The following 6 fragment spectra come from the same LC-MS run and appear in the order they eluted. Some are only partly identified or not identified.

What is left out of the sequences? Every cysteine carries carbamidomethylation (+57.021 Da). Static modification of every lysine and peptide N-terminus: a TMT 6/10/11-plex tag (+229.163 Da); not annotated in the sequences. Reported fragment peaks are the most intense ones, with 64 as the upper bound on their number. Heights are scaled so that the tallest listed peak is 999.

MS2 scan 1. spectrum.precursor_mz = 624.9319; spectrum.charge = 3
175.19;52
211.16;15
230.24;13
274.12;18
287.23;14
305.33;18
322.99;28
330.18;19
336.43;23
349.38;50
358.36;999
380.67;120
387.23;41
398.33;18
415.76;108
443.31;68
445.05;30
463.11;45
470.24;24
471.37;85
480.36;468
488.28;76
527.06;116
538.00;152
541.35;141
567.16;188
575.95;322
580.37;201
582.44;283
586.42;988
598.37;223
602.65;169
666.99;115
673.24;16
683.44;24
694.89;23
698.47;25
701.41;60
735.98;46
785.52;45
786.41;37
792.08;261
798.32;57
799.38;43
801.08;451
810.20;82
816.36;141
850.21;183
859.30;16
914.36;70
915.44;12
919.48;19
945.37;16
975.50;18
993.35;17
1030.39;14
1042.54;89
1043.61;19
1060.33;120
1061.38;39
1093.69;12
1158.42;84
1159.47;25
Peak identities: y1 +R (175.19) | y3 +PD (387.23) | y4 +T (488.28) | y5^2 +R (322.99) | y6^2 +A (358.36) | y7^2 +D (415.76) | y8^2 +E (480.36) | y9^2 +D (538.00) | y10^2 +E (602.65) | y11^2 +E (666.99) | y11^3 (445.05) | b3 +GSS(+79.97) (541.35) | b6 +EED (914.36) | b8 +ED (1158.42) | b13^2 (850.21) | y4-18 (470.24) | y6-17 (698.47) | b3-98 (443.31) | b6-98 (816.36) | b7-98 (945.37) | b8-98 (1060.33) | b11-98^2 (694.89) | b13-98^2 (801.08) | y8-18^2 or y4-17 (471.37) | b6 13C (915.44) | b8-98 13C (1061.38) | b8 13C (1159.47)
Possible peptides: {"GSS(+79.97)EEDEDARTPDR": "65%", "GS(+79.97)SEEDEDARTPDR": "35%"}
Protein's organism: Homo sapiens; Observed mass: 1871.774 Da

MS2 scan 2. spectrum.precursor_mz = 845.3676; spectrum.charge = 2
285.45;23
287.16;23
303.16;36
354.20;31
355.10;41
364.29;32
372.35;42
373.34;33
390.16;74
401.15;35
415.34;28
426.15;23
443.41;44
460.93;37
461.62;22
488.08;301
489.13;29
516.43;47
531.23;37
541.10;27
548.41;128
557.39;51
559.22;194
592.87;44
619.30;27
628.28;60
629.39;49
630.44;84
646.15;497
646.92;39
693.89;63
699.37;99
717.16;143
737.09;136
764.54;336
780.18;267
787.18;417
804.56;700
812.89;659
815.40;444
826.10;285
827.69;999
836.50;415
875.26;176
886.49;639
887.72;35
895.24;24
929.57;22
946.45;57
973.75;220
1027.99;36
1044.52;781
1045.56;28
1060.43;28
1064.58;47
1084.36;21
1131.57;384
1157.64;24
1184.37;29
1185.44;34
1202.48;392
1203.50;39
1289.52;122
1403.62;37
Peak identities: y3 +NS(+79.97)T (401.15) | y4 +S (488.08) | y5 +A (559.22) | y6 +S (646.15) | y7 +A (717.16) | y8 +S (804.56) | y9 +A (875.26) | y10 +A (946.45) | y11 +N (1060.43) | b2 +GQ (415.34) | b3 +T (516.43) | b4 +N (630.44) | b6 +NA (815.40) | b7 +A (886.49) | b8 +S (973.75) | b9 +A (1044.52) | b10 +S (1131.57) | b11 +A (1202.48) | b12 +S (1289.52) | y3-98 (303.16) | y4-98 (390.16) | y5-18 (541.10) | y6-98 (548.41) | y6-18 (628.28) | y7-98 (619.30) | y7-18 (699.37) | b11-17 (1185.44) | p-18^2 (836.50) | y4 13C (489.13) | b9 13C (1045.56) | b11 13C (1203.50)
Possible peptides: {"GQTNNAASASASNS(+79.97)T": "65%", "GQTNNAASASASNST(+79.97)": "30%"}
Protein's organism: Homo sapiens; Observed mass: 1688.721 Da

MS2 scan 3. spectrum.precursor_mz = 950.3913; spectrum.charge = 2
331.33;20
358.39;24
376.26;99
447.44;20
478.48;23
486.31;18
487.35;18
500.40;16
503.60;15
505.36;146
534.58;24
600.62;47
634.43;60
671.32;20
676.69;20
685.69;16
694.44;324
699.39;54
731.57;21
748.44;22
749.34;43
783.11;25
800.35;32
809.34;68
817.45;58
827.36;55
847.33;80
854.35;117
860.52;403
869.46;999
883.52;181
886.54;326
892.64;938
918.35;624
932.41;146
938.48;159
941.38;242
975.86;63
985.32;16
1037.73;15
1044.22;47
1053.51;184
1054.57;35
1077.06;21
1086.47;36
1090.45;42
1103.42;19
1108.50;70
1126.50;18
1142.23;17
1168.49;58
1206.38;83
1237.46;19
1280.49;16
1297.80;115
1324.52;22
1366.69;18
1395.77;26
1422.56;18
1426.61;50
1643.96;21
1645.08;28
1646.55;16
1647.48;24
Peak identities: y1 +K (376.26) | y4 +CSA (694.44) | y5 +D (809.34) | y6 +E (938.48) | y7 +D (1053.51) | y8 +D (1168.49) | b1 +T (331.33) | b5 (847.33) | b8 +DED (1206.38) | y1-18 (358.39) | y9-98 (1237.46) | y10-98 (1324.52) | b4-98 (634.43) | b5-98 (749.34) | b8-98 (1108.50) | b11-98 (1426.61) | p-18^2 (941.38) | y7 13C (1054.57)
Possible peptides: {"TM(+15.99)SS(+79.97)DDEDCSAK": "60%", "TM(+15.99)S(+79.97)SDDEDCSAK": "35%"}
Protein's organism: Homo sapiens; Observed mass: 1898.768 Da

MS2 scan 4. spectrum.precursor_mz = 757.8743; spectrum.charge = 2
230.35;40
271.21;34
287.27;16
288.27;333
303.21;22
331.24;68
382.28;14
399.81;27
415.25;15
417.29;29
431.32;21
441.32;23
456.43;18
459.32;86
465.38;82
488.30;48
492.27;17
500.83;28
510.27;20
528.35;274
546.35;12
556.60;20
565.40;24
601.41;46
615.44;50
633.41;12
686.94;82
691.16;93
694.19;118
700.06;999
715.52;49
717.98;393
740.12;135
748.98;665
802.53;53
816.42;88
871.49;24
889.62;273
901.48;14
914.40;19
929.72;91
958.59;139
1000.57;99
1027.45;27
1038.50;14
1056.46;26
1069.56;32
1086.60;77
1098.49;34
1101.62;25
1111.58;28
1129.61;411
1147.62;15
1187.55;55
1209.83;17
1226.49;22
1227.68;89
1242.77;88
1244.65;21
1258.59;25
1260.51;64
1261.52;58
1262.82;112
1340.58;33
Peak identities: y2 +LR (288.27) | y3 +E (417.29) | y4 +A (488.30) | y5 +L (601.41) | y6 +N (715.52) | y7 +S (802.53) | y9 +SS(+79.97) (1056.46) | b1 +T (331.24) | b2 +Q (459.32) | b3 +S (546.35) | b6 +S(+79.97)SN (914.40) | b7 +L (1027.45) | b8 +A (1098.49) | b9 +E (1227.68) | b10 +L (1340.58) | y2-17 (271.21) | y8-98 (871.49) | y9-98 (958.59) | y9-18 (1038.50) | y10-98 (1086.60) | b2-18 (441.32) | b3-18 (528.35) | b4-98 (615.44) | b6-98 (816.42) | b7-98 (929.72) | b8-98 (1000.57) | b9-98 (1129.61) | b10-98 (1242.77) | a1 (303.21) | a2 (431.32) | p-18^2 (748.98)
Possible peptides: {"TQSS(+79.97)SNLAELR": "65%", "TQS(+79.97)SSNLAELR": "20%", "TQSSS(+79.97)NLAELR": "15%"}
Protein's organism: Homo sapiens; Observed mass: 1513.734 Da

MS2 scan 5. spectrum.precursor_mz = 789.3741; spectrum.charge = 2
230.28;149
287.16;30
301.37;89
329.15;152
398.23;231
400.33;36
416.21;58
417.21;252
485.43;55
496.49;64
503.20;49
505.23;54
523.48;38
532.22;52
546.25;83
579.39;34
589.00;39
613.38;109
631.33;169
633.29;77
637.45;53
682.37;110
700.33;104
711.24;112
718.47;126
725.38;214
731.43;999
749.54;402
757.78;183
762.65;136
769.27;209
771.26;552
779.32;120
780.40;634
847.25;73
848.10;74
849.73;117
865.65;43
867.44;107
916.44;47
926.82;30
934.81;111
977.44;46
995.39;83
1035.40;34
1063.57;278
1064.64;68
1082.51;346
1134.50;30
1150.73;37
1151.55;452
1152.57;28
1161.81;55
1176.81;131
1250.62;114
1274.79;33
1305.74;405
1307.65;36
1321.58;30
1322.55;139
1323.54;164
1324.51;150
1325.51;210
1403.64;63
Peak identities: y3 +IER (417.21) | y4 +E (546.25) | y5 +S (633.29) | y7 +SF (867.44) | y8 +Q (995.39) | y9 +S (1082.51) | b1 +V (329.15) | b4 +S(+79.97)SQ (711.24) | b9 (1274.79) | b10 +E (1403.64) | y2-17 (287.16) | y3-17 (400.33) | y8-18 (977.44) | y10-98 (1151.55) | b2-98 (398.23) | b3-98 (485.43) | b4-98 (613.38) | b5-98 (700.33) | b6-98 (847.25) | b8-98 (1063.57) | b10-98 (1305.74) | a1 (301.37) | b8-98 13C (1064.64) | y10-98 13C (1152.57)
Possible peptides: {"VS(+79.97)SQSFSEIER": "65%", "VSS(+79.97)QSFSEIER": "15%", "VSSQSFS(+79.97)EIER": "10%", "VSSQS(+79.97)FSEIER": "5%"}
Protein's organism: Homo sapiens; Observed mass: 1576.734 Da

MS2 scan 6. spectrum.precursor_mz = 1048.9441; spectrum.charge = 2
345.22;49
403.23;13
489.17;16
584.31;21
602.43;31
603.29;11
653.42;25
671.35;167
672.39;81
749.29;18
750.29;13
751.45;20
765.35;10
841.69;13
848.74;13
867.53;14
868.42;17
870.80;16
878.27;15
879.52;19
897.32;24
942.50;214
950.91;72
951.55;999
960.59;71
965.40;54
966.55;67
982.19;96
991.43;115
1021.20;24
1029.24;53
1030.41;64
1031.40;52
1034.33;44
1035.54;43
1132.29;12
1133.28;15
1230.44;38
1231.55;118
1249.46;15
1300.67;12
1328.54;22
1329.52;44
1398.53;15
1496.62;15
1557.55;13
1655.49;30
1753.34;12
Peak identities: y3 +VER (403.23) | y10 (1231.55) | y11 +P (1328.54) | b1 +D (345.22) | b4 +GSI (602.43) | b7 +S(+79.97)PV (965.40) | b4-18 (584.31) | b5-98 (671.35) | b5-18 (751.45) | b7-98 (867.53) | b4 13C (603.29) | b5-98 13C (672.39)
Possible peptides: {"DGSIS(+79.97)PVSS(+79.97)ECSVVER": "45%", "DGSIS(+79.97)PVS(+79.97)SECSVVER": "45%", "DGSIS(+79.97)PVSSECS(+79.97)VVER": "5%"}
Protein's organism: Homo sapiens; Observed mass: 2095.874 Da

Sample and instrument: Sample organism: Homo sapiens. Sample conditions: strain: ALL-5 primary acute lymphoblastic leukemia cells; material: cells (G1 phase, elutriated); health: acute lymphoblastic leukemia; medium: Iscove's Modified Dulbecco's Medium with supplements; extract: phosphopeptide enriched (TiO2 and Fe-NTA). Protein digestion was performed with trypsin. The instrument used was Orbitrap Fusion Lumos. Expect fragment mass errors of up to 0.5 m/z.